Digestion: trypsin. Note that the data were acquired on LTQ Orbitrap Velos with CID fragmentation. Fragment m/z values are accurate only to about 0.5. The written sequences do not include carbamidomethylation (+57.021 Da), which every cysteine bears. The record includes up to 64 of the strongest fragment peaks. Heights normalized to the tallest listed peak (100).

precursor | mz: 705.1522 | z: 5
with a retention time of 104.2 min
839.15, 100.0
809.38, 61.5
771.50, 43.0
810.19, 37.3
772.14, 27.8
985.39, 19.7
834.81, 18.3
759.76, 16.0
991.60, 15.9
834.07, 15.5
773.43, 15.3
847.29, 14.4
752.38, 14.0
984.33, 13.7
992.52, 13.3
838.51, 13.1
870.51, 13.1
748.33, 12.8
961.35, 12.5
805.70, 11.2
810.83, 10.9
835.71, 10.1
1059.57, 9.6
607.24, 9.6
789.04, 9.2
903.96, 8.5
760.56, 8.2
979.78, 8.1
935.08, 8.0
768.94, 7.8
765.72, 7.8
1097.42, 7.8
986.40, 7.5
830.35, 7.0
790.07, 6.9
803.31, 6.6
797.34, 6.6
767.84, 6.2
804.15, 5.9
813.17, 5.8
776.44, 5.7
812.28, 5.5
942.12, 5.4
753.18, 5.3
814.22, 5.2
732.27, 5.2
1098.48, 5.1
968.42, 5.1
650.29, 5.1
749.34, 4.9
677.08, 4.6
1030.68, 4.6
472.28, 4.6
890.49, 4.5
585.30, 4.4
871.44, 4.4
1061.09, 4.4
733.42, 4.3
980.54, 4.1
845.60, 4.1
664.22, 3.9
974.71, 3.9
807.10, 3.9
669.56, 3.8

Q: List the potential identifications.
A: GIDFK[+8.0142]EDGNILGHK[+8.0142]LEYNYNSHNVYIMADK[+8.0142]
Est. probability: 0.99
Other candidates: n/a

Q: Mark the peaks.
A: 809.38 is y20+++; 771.50 is y19+++; 985.39 is y25+++; 991.60 is y16++; 847.29 is y7; 752.38 is y18+++; 984.33 is b9; 870.51 is y14++ or b8; 748.33 is y6; 961.35 is y8; 1059.57 is y17++; 789.04 is y13++; 903.96 is y23+++; 935.08 is y15++; 1097.42 is b10; 830.35 is y7-NH3; 813.17 is b7; 749.34 is y6 M+1; 585.30 is y5

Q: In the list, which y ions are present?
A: y5, y6, y7, y8, y13, y15, y16, y17, y18, y19, y20, y23 and y25.